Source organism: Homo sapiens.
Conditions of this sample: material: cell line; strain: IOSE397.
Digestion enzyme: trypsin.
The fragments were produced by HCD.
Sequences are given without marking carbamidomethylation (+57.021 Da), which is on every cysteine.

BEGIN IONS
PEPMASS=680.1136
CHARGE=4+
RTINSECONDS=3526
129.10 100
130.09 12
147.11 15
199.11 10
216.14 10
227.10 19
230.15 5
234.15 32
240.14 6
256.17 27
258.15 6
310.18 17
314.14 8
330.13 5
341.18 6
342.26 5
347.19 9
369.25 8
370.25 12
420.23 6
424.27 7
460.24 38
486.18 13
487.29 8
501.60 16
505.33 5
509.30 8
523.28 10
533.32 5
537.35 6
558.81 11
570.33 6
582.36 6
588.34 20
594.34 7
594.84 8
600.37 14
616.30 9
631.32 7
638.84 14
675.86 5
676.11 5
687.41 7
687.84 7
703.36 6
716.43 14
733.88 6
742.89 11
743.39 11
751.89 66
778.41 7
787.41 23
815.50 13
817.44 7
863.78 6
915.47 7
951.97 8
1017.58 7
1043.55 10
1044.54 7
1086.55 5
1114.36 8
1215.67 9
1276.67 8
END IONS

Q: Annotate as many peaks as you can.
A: 129.10 (y1-H2O+) | 130.09 (y1-NH3+) | 147.11 (y1+) | 199.11 (int(PE-CO)) | 216.14 (y2-H2O+) | 227.10 (int(PE)) | 230.15 (b2+) | 234.15 (y2+) | 240.14 (int(ASV-H2O)) | 258.15 (int(ASV)) | 314.14 (int(PES)) | 330.13 (int(DDV)) | 460.24 (y4+) | 486.18 (int(PESGD)) | 487.29 (b5+) | 501.60 (y14+++) | 509.30 (y9++) | 523.28 (b10++) | 570.33 (y5-H2O+) | 582.36 (b6-H2O+) | 588.34 (y5+) | 600.37 (b6+) | 638.84 (y12++) | 675.86 (precursor-NH3++++) | 676.11 (precursor-NH3++++ isotope) | 687.41 (b7+) | 703.36 (y13++) | 716.43 (y6+) | 742.89 (y14-H2O++) | 743.39 (y14-H2O++ isotope) | 751.89 (y14++) | 778.41 (y15-H2O++) | 787.41 (y15++) | 815.50 (b8+) | 863.78 (y25+++) | 951.97 (b19++) | 1215.67 (b12+) | 1276.67 (y12+)

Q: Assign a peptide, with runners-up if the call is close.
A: KTASVLSKDDVAPESGDTTVKKPESK
Confidence: 0.99

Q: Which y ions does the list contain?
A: y1, y2, y4, y5, y6, y9, y12, y13, y14, y15 and y25.

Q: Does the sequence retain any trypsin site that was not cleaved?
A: Yes; the enzyme missed 3, after K1, K8 and K21.